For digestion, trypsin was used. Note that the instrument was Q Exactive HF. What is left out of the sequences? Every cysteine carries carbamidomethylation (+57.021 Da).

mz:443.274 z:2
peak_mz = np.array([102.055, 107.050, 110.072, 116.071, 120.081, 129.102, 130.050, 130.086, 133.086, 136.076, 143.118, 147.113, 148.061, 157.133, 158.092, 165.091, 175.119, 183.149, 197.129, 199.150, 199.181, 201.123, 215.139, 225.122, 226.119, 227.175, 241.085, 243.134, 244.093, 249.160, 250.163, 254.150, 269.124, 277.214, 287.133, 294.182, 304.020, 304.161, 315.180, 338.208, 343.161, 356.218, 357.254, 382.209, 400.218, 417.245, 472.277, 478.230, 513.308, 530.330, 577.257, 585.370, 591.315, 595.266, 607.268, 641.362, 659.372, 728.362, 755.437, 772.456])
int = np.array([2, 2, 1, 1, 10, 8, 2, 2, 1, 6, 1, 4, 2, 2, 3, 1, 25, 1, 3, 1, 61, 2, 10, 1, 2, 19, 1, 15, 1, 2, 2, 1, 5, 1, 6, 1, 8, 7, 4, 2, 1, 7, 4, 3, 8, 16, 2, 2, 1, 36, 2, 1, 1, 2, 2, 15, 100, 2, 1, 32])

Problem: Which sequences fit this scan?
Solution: LLEILER [0.99]

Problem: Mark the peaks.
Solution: 175.119 (y1) | 304.161 (y2) | 417.245 (y3) | 530.330 (y4) | 659.372 (y5) | 772.456 (y6) | 227.175 (b2) | 356.218 (b3) | 158.092 (y1-NH3) | 287.133 (y2-NH3) | 400.218 (y3-NH3) | 513.308 (y4-NH3) | 641.362 (y5-H2O) | 755.437 (y6-NH3) | 338.208 (b3-H2O) | 199.181 (a2) | 215.139 (internal-LE-CO) | 225.122 (internal-LE-H2O) | 243.134 (internal-LE) | 102.055 (immonium E)